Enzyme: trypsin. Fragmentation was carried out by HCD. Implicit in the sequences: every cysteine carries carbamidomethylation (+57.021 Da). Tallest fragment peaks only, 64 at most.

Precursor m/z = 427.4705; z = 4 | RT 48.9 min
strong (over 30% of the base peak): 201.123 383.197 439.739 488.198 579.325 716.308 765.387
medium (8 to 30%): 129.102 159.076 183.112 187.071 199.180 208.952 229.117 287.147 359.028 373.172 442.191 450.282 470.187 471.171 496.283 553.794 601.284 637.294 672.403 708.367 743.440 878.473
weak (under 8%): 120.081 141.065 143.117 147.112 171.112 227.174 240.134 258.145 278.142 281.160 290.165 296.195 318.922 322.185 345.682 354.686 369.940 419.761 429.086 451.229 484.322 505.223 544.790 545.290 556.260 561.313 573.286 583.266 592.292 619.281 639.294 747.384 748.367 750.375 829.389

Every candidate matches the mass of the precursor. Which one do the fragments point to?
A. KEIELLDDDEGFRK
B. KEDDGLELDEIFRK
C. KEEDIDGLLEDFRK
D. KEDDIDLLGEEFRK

(D)
Matched ions (b and y): 3 for A, 5 for B, 3 for C and 18 for D.

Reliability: 99%
Fragment annotation: 765.387 is y6 | 488.198 is b4 | 439.739 is y7^2+ | 383.197 is y6^2+ | 201.123 is internal-DI-CO | 716.308 is b6 | 579.325 is y4 | 553.794 is y9^2+ | 229.117 is internal-DI | 878.473 is y7 | 601.284 is b5 | 496.283 is y8^2+ | 450.282 is y3 | 199.180 is internal-LL-CO | 708.367 is y5 | 373.172 is b3 | 187.071 is internal-GE | 470.187 is b4-H2O | 159.076 is internal-GE-CO | 471.171 is b4-NH3 | 129.102 is y1-H2O | 345.682 is y5-H2O^2+ | 747.384 is y6-H2O | 258.145 is b2 | 240.134 is b2-H2O | 748.367 is y6-NH3 | 281.160 is y4-H2O^2+ | 829.389 is b7 | 354.686 is y5^2+ | 573.286 is a5 | 171.112 is internal-LG | 561.313 is y4-H2O | 290.165 is y4^2+ | 120.081 is imm F | 583.266 is b5-H2O | 545.290 is y9-H2O^2+ isotope | 227.174 is internal-LL | 544.790 is y9-H2O^2+ | 147.112 is y1 | 143.117 is internal-LG-CO | 556.260 is b10-NH3^2+